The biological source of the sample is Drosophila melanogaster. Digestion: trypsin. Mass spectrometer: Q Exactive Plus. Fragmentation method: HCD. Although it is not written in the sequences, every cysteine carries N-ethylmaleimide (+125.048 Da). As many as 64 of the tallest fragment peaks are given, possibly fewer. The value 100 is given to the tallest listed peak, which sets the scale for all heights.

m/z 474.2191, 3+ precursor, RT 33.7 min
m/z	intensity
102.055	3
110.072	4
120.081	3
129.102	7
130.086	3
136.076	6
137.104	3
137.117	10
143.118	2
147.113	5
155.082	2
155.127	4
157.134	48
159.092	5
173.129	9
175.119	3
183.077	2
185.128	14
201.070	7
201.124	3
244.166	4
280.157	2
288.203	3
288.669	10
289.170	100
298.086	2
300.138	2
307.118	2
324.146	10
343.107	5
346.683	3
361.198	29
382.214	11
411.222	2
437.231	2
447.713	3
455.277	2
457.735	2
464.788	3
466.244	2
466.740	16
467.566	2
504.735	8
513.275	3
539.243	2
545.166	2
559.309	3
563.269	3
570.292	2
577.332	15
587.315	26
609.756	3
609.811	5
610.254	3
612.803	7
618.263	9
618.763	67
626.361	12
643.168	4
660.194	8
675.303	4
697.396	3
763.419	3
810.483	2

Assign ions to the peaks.
102.055 -> imm. E | 157.134 -> a2 | 185.128 -> b2 | 289.170 -> y4++ | 343.107 -> int(CN) | 346.683 -> y5++ | 447.713 -> y7++ | 504.735 -> y8++ | 545.166 -> int(CNSD) | 577.332 -> y4 | 609.756 -> b10-H2O++ | 610.254 -> b10-NH3++ | 618.763 -> b10++ | 675.303 -> y10++

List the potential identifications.
AICNSDDPR(+10.01)ER(+10.01)
Probability correct: 0.99

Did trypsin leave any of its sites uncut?
Count: 0.

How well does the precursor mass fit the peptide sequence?
Expected m/z 474.2178; deviation +2.7 ppm.